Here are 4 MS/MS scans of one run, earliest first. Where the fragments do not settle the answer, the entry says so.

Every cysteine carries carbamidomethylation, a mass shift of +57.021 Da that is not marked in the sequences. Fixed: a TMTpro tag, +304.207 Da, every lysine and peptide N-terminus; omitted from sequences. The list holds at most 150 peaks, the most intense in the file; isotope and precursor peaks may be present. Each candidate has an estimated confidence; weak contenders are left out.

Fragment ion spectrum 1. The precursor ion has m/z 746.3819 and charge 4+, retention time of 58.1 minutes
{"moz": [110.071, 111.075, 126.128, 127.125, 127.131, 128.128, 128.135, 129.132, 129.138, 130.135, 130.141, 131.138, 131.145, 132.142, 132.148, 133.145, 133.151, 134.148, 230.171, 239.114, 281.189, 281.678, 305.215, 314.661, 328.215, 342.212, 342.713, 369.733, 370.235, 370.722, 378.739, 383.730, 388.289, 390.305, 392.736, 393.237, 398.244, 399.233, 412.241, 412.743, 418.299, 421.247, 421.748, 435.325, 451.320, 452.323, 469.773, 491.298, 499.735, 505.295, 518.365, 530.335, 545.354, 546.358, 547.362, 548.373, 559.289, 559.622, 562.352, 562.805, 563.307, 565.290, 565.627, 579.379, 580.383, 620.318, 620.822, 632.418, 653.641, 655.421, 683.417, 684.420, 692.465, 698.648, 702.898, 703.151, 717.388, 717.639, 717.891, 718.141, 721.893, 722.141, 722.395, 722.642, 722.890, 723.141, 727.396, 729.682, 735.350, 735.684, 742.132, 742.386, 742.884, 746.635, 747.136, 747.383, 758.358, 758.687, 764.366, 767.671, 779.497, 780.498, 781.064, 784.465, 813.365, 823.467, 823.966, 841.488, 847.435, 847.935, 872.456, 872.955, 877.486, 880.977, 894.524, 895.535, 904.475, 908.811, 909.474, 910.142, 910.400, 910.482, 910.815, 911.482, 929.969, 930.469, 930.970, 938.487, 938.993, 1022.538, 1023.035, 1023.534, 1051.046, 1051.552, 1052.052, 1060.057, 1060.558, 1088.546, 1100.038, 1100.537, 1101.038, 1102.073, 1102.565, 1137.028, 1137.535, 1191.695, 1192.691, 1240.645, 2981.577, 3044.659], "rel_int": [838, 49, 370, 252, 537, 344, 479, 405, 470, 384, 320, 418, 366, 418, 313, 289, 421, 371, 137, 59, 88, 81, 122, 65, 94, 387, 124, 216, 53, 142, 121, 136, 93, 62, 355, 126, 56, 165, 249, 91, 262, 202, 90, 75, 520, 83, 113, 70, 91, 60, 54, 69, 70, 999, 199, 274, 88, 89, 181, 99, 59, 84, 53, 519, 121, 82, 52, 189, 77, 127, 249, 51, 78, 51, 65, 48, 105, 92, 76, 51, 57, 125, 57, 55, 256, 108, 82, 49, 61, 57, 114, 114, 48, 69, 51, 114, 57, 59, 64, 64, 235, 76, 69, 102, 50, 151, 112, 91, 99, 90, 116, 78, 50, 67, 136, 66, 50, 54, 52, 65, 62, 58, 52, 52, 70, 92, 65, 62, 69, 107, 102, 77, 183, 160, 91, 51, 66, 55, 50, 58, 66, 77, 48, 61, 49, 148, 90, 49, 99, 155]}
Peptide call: LQHTGPADDGATRS(+79.97)PSIDSIQK [good, 90%]; or LQHTGPADDGAT(+79.97)RSPSIDSIQK [speculative, 5%]
Too few site-determining ions to place the modification firmly.
Elemental formula: C111[13C]14H207N32[15N]4O45P
Ion assignments for the leading candidate: 110.071 -> imm. H; 111.075 -> imm. H isotope; 126.128 -> reporter ion; 127.125 -> reporter ion; 127.131 -> reporter ion; 128.128 -> reporter ion; 128.135 -> reporter ion; 129.132 -> reporter ion; 129.138 -> reporter ion; 130.135 -> reporter ion; 130.141 -> reporter ion; 131.138 -> reporter ion; 131.145 -> reporter ion; 132.142 -> reporter ion; 132.148 -> reporter ion; 133.145 -> reporter ion; 133.151 -> reporter ion; 134.148 -> reporter ion; 239.114 -> int HT; 281.678 -> y2-NH3(2+); 305.215 -> cleaved tag; 342.212 -> b3(2+); 342.713 -> b3(2+) isotope; 383.730 -> b4-H2O(2+); 390.305 -> a1; 392.736 -> b4(2+); 393.237 -> b4(2+) isotope; 412.241 -> b5-H2O(2+); 412.743 -> b5-H2O(2+) isotope; 418.299 -> b1; 421.247 -> b5(2+); 421.748 -> b5(2+) isotope; 451.320 -> y1; 452.323 -> y1 isotope; 469.773 -> b6(2+); 505.295 -> b7(2+); 518.365 -> a2; 546.358 -> b2; 547.362 -> b2 isotope; 562.352 -> y2-NH3; 562.805 -> b8(2+); 563.307 -> b8(2+) isotope; 579.379 -> y2; 580.383 -> y2 isotope; 620.318 -> b9(2+); 620.822 -> b9(2+) isotope; 655.421 -> a3; 683.417 -> b3; 684.420 -> b3 isotope; 692.465 -> y3; 721.893 -> prec-H3PO4(4+); 722.141 -> prec-H3PO4(4+) isotope; 722.395 -> prec-H3PO4(4+) 2nd isotope; 722.642 -> prec-H3PO4(4+) 3rd isotope; 735.350 -> b18(3+); 735.684 -> b18(3+) isotope; 742.132 -> prec-NH3(4+); 742.386 -> prec-NH3(4+) isotope; 764.366 -> b19(3+); 779.497 -> y4; 780.498 -> y4 isotope; 784.465 -> b4; 841.488 -> b5; 847.435 -> b14-H3PO4(2+); 847.935 -> b14-H3PO4(2+) isotope; 872.456 -> y13(2+); 872.955 -> y13(2+) isotope; 880.977 -> y14-H3PO4(2+); 894.524 -> y5; 895.535 -> y5 isotope; 929.969 -> y14(2+); 930.469 -> y14(2+) isotope; 930.970 -> y14(2+) 2nd isotope; 938.487 -> y15-H3PO4(2+); 938.993 -> y15-H3PO4(2+) isotope; 1022.538 -> y17-H3PO4(2+); 1023.035 -> y17-H3PO4(2+) isotope; 1023.534 -> y17-H3PO4(2+) 2nd isotope; 1051.046 -> y18-H3PO4(2+); 1051.552 -> y18-H3PO4(2+) isotope; 1052.052 -> y18-H3PO4(2+) 2nd isotope; 1100.038 -> y18(2+); 1100.537 -> y18(2+) isotope; 1101.038 -> y18(2+) 2nd isotope; 1137.028 -> b19-H2O(2+); 1137.535 -> b19-H2O(2+) isotope; 1191.695 -> y8; 1192.691 -> y8 isotope

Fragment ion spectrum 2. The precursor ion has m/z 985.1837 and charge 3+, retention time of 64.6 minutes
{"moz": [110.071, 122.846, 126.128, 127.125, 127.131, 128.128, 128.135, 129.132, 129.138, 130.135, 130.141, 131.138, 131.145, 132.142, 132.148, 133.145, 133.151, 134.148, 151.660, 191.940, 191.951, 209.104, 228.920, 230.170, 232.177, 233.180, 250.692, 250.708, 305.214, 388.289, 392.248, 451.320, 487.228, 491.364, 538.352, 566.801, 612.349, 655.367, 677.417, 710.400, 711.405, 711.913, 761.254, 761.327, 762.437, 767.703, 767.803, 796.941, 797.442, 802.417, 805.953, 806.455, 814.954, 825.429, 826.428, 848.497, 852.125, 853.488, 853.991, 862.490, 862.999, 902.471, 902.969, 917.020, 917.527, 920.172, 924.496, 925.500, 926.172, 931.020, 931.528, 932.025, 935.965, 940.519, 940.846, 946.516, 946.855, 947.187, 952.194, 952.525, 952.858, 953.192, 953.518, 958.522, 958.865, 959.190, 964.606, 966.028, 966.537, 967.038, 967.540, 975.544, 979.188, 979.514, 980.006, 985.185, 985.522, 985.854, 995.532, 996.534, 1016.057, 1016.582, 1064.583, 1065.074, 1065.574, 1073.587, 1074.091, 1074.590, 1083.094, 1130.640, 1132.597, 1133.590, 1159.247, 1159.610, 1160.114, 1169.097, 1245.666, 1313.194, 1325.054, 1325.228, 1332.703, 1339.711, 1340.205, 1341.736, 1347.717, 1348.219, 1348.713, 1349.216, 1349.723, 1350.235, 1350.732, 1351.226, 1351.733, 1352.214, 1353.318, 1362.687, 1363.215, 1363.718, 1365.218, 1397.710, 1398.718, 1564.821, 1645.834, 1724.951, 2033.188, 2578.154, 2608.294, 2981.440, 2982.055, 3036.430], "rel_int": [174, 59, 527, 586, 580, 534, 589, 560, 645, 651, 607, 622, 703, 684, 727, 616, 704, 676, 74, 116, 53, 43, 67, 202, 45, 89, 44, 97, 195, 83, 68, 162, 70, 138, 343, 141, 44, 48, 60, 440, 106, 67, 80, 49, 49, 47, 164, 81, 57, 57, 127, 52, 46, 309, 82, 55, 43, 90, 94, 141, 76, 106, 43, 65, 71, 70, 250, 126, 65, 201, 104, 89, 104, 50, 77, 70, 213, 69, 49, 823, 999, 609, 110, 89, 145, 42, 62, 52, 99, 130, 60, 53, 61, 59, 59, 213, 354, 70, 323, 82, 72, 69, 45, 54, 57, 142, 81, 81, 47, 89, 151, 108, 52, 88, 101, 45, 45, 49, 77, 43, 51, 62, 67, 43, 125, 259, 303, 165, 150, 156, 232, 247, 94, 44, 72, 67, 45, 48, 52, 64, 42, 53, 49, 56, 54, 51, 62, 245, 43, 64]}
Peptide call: SAKS(+79.97)EESLTSLHAVDGDSK [tentative, 55%]; or SAKSEES(+79.97)LTSLHAVDGDSK [speculative, 30%]; or S(+79.97)AKSEESLTSLHAVDGDSK [speculative, 15%]
Too few site-determining ions to place the modification firmly.
Ion assignments for the leading candidate: 110.071 -> imm. H; 126.128 -> reporter ion; 127.125 -> reporter ion; 127.131 -> reporter ion; 128.128 -> reporter ion; 128.135 -> reporter ion; 129.132 -> reporter ion; 129.138 -> reporter ion; 130.135 -> reporter ion; 130.141 -> reporter ion; 131.138 -> reporter ion; 131.145 -> reporter ion; 132.142 -> reporter ion; 132.148 -> reporter ion; 133.145 -> reporter ion; 133.151 -> reporter ion; 134.148 -> reporter ion; 209.104 -> int HA; 305.214 -> cleaved tag; 392.248 -> b1; 451.320 -> y1; 538.352 -> y2; 566.801 -> y8(2+); 655.367 -> b7-H3PO4(2+); 710.400 -> y4; 711.405 -> y4 isotope; 762.437 -> b9-H3PO4(2+); 802.417 -> b9-H2O(2+); 805.953 -> b10-H3PO4(2+); 806.455 -> b10-H3PO4(2+) isotope; 825.429 -> y5; 826.428 -> y5 isotope; 862.490 -> b11-H3PO4(2+); 862.999 -> b11-H3PO4(2+) isotope; 902.471 -> b11-H2O(2+); 902.969 -> b11-H2O(2+) isotope; 924.496 -> y6; 925.500 -> y6 isotope; 931.020 -> b12-H3PO4(2+); 931.528 -> b12-H3PO4(2+) isotope; 932.025 -> b12-H3PO4(2+) 2nd isotope; 952.525 -> prec-H3PO4(3+); 952.858 -> prec-H3PO4(3+) isotope; 953.192 -> prec-H3PO4(3+) 2nd isotope; 953.518 -> prec-H3PO4(3+) 3rd isotope; 964.606 -> b4-H3PO4; 966.537 -> b13-H3PO4(2+); 967.038 -> b13-H3PO4(2+) isotope; 967.540 -> b13-H3PO4(2+) 2nd isotope; 979.188 -> prec-H2O(3+); 979.514 -> prec-H2O(3+) isotope; 985.185 -> prec(3+); 985.522 -> prec(3+) isotope; 985.854 -> prec(3+) 2nd isotope; 995.532 -> y7; 996.534 -> y7 isotope; 1073.587 -> b15-H3PO4(2+); 1074.091 -> b15-H3PO4(2+) isotope; 1074.590 -> b15-H3PO4(2+) 2nd isotope; 1132.597 -> y8; 1133.590 -> y8 isotope; 1159.610 -> b17-H3PO4(2+); 1160.114 -> b17-H3PO4(2+) isotope; 1245.666 -> y9; 1332.703 -> y10

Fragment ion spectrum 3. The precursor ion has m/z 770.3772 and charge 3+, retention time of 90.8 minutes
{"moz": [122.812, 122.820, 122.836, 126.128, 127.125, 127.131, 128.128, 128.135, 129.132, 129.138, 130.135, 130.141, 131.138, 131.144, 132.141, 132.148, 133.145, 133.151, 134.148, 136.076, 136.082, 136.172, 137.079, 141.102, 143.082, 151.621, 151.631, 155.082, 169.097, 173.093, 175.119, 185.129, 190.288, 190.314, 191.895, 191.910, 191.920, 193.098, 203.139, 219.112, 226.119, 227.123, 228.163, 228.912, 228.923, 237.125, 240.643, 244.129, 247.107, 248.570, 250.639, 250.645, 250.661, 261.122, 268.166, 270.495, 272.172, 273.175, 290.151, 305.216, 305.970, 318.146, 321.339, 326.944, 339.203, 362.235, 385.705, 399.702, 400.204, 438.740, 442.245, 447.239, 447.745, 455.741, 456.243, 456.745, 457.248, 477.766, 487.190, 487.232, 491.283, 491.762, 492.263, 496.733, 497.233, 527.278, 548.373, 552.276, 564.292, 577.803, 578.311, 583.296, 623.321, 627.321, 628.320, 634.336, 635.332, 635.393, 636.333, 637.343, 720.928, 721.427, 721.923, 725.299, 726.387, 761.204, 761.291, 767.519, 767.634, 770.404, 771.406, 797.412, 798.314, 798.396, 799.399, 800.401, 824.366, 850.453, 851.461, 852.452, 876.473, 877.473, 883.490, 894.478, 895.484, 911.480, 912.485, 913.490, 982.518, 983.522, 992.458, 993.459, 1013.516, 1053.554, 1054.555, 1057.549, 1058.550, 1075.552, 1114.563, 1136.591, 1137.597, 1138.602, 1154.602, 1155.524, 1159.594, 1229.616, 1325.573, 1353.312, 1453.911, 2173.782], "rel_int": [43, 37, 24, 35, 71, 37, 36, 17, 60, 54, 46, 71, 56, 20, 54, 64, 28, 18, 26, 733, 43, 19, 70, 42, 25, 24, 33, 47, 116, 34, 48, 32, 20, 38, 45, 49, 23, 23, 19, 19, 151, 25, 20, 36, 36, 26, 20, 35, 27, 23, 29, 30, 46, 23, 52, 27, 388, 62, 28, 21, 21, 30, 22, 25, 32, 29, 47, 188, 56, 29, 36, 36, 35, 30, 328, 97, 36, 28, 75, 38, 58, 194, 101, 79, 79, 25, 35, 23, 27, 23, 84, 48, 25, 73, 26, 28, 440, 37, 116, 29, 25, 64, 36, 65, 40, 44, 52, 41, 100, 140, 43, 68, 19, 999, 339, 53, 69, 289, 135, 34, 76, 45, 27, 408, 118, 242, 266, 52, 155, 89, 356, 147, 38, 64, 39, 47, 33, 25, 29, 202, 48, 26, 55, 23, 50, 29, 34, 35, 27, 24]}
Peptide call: GSEGYLAATYPAVGQTS(+79.97)PR [good, 95%]; or GSEGYLAATYPAVGQT(+79.97)SPR [speculative, 5%]
Too few site-determining ions to place the modification firmly.
Elemental formula: C92[13C]7H155N24[15N]2O35P
Ion assignments for the leading candidate: 126.128 -> reporter ion; 127.125 -> reporter ion; 127.131 -> reporter ion; 128.128 -> reporter ion; 128.135 -> reporter ion; 129.132 -> reporter ion; 129.138 -> reporter ion; 130.135 -> reporter ion; 130.141 -> reporter ion; 131.138 -> reporter ion; 131.144 -> reporter ion; 132.141 -> reporter ion; 132.148 -> reporter ion; 133.145 -> reporter ion; 133.151 -> reporter ion; 134.148 -> reporter ion; 136.076 -> imm. Y; 137.079 -> imm. Y isotope; 141.102 -> int PA-CO; 143.082 -> int AA; 155.082 -> int AT-H2O; 169.097 -> int PA; 173.093 -> int AT; 175.119 -> y1; 185.129 -> int LA; 226.119 -> int AAT-H2O; 227.123 -> int AAT-H2O isotope; 244.129 -> int AAT; 261.122 -> int YP; 268.166 -> int PAV; 272.172 -> y2; 273.175 -> y2 isotope; 305.216 -> cleaved tag; 362.235 -> b1; 442.245 -> y4-H3PO4; 496.733 -> y9(2+); 497.233 -> y9(2+) isotope; 578.311 -> b3; 627.321 -> y6-H3PO4; 628.320 -> y6-H3PO4 isotope; 635.332 -> b4; 636.333 -> b4 isotope; 725.299 -> y6; 726.387 -> y7-H3PO4; 770.404 -> a5; 771.406 -> a5 isotope; 798.396 -> b5; 799.399 -> b5 isotope; 800.401 -> b5 2nd isotope; 824.366 -> y7; 883.490 -> a6; 894.478 -> y9-H3PO4; 895.484 -> y9-H3PO4 isotope; 911.480 -> b6; 912.485 -> b6 isotope; 913.490 -> b6 2nd isotope; 982.518 -> b7; 983.522 -> b7 isotope; 992.458 -> y9; 993.459 -> y9 isotope; 1053.554 -> b8; 1054.555 -> b8 isotope; 1057.549 -> y10-H3PO4; 1058.550 -> y10-H3PO4 isotope; 1136.591 -> b9-H2O; 1137.597 -> b9-H2O isotope; 1138.602 -> b9-H2O 2nd isotope; 1154.602 -> b9; 1155.524 -> y10

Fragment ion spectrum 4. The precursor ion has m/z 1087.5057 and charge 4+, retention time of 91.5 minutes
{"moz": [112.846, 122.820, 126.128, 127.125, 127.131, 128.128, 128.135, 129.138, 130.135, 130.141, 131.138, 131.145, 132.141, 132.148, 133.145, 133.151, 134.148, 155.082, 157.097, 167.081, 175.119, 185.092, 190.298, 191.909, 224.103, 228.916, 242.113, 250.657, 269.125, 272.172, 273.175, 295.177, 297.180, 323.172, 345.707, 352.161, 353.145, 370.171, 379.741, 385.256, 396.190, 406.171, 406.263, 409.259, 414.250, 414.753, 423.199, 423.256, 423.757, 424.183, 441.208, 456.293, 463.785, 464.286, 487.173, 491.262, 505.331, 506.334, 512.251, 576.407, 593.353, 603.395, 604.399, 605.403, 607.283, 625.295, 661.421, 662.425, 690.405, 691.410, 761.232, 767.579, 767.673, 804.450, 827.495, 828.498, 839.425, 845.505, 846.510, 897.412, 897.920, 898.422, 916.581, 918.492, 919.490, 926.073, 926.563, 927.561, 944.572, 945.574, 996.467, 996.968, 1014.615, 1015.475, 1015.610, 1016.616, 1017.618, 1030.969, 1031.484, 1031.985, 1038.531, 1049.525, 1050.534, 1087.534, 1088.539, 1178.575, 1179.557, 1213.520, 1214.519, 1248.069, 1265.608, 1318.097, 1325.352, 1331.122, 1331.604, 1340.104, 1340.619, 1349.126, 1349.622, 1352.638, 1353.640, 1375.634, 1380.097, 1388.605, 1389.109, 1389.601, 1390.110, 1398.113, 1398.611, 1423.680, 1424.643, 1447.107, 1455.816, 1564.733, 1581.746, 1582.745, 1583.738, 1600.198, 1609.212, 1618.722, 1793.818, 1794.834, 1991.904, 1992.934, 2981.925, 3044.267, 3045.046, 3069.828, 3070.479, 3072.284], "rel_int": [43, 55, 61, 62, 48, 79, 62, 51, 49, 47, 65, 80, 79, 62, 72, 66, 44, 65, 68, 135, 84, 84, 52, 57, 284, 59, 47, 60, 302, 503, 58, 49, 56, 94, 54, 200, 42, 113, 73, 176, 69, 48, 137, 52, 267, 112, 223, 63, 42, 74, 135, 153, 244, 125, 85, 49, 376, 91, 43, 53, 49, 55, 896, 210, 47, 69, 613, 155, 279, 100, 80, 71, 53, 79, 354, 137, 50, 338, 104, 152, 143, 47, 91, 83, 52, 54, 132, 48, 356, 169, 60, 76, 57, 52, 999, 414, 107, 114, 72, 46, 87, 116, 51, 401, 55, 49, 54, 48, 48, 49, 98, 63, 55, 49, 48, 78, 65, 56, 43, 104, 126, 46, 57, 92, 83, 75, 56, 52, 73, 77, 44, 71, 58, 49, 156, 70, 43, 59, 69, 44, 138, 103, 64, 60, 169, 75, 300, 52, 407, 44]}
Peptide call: TVVGPSVAPGNTAPSPSS(+79.97)PTS(+79.97)PTPDGTASSEMNNPHAIPR [tentative, 45%]; or TVVGPSVAPGNTAPS(+79.97)PSSPTS(+79.97)PTPDGTASSEMNNPHAIPR [speculative, 20%]; or TVVGPSVAPGNTAPS(+79.97)PSS(+79.97)PTSPTPDGTASSEMNNPHAIPR [speculative, 10%]; or TVVGPSVAPGNTAPSPSSPT(+79.97)S(+79.97)PTPDGTASSEMNNPHAIPR [speculative, 5%]; or another sequence or form [speculative, 20%]
Too few site-determining ions to place the modification firmly.
Ion assignments for the leading candidate: 126.128 -> reporter ion; 127.125 -> reporter ion; 127.131 -> reporter ion; 128.128 -> reporter ion; 128.135 -> reporter ion; 129.138 -> reporter ion; 130.135 -> reporter ion; 130.141 -> reporter ion; 131.138 -> reporter ion; 131.145 -> reporter ion; 132.141 -> reporter ion; 132.148 -> reporter ion; 133.145 -> reporter ion; 133.151 -> reporter ion; 134.148 -> reporter ion; 155.082 -> int GP; 157.097 -> int VG; 167.081 -> int PS-H2O; 175.119 -> y1; 185.092 -> int PS; 224.103 -> int GPS-H2O; 242.113 -> int GPS; 269.125 -> int PGN; 272.172 -> y2; 273.175 -> y2 isotope; 297.180 -> y5(2+); 345.707 -> y6(2+); 370.171 -> int PGNT; 385.256 -> y3; 406.263 -> b1; 441.208 -> int PGNTA; 456.293 -> y4; 505.331 -> b2; 506.334 -> b2 isotope; 576.407 -> a3; 593.353 -> y5; 604.399 -> b3; 605.403 -> b3 isotope; 661.421 -> b4; 662.425 -> b4 isotope; 690.405 -> y6; 691.410 -> y6 isotope; 804.450 -> y7; 827.495 -> b6-H2O; 828.498 -> b6-H2O isotope; 845.505 -> b6; 846.510 -> b6 isotope; 897.412 -> y17(2+); 897.920 -> y17(2+) isotope; 898.422 -> y17(2+) 2nd isotope; 916.581 -> a7; 918.492 -> y8; 919.490 -> y8 isotope; 926.563 -> b7-H2O; 927.561 -> b7-H2O isotope; 944.572 -> b7; 945.574 -> b7 isotope; 996.467 -> y19(2+); 996.968 -> y19(2+) isotope; 1015.610 -> b8; 1016.616 -> b8 isotope; 1017.618 -> b8 2nd isotope; 1030.969 -> y20-H3PO4(2+); 1049.525 -> y9; 1050.534 -> y9 isotope; 1178.575 -> y10; 1213.520 -> y23-H3PO4(2+); 1265.608 -> y11; 1352.638 -> y12; 1353.640 -> y12 isotope; 1423.680 -> y13; 1455.816 -> b13; 1564.733 -> y15-NH3; 1581.746 -> y15; 1582.745 -> y15 isotope; 1583.738 -> y15 2nd isotope; 1793.818 -> y17; 1794.834 -> y17 isotope

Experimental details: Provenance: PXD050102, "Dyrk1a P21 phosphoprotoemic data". organism=Mus musculus. Protein cleavage by trypsin. Spectra were recorded on Orbitrap Fusion using HCD fragmentation.